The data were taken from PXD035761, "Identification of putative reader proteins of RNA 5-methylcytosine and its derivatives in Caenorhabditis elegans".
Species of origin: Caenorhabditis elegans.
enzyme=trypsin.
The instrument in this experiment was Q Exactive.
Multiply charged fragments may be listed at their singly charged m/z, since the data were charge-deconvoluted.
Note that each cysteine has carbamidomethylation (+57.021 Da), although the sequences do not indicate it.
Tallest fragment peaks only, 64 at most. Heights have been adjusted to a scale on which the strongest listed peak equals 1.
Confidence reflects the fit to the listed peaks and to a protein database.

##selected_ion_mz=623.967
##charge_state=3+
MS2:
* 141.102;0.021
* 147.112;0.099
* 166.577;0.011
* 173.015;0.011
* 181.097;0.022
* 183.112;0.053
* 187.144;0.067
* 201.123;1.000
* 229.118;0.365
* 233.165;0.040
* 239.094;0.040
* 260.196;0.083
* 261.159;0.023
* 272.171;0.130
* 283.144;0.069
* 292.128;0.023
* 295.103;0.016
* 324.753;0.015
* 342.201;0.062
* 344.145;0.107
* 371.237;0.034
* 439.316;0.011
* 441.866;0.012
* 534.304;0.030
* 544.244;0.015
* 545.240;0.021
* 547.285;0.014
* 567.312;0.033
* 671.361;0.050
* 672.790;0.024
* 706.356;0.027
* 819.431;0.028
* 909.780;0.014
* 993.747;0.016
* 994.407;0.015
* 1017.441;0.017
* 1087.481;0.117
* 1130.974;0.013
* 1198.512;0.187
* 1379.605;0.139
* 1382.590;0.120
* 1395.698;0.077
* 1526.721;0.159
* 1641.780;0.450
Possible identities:
- DLDMFDRSAIETSEIK	0.99
Modifications: none; Calculated monoisotopic mass: 1868.8826 Da; Bonds covered: 7 of 15; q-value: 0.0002
Explained peaks: y1 = 147.112, y2 = 260.196, y6 = 706.356, y10^2 = 567.312, y12 = 1395.698, y14 = 1641.780, b2 = 229.118, b3 = 344.145, a2 = 201.123